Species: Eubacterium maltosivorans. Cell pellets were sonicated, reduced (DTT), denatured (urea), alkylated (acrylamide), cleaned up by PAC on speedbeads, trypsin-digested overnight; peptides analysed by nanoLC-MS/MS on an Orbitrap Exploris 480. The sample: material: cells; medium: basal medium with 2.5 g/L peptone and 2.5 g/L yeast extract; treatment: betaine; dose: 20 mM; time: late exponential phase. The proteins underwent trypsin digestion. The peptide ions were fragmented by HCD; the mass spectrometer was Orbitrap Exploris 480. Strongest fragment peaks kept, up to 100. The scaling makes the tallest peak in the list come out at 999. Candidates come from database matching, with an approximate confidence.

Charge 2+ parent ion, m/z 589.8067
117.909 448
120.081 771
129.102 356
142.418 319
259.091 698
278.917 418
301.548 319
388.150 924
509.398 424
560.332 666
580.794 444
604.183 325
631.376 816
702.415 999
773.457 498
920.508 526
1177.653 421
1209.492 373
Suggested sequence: EEFAAAGLDKK
Confidence: 99%
Elemental formula: C52H83N13O18
Calculated monoisotopic mass: 1177.5979 Da
Precursor error: +0.8 ppm
Explained intensity: 69%
Cleavages seen: 5 of 10
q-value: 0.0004
Protein match: GMP synthase (glutamine-hydrolyzing) (CPZ25_011430, A0A4V1GM36)
Position in protein: 343-353
Organism: Eubacterium maltosivorans
Peak assignments: 560.332 (y5), 631.376 (y6), 702.415 (y7), 773.457 (y8), 920.508 (y9), 259.091 (b2), 129.102 (y1-18), 388.150 (b3-18), 580.794 (p-18^2+), 120.081 (immonium F)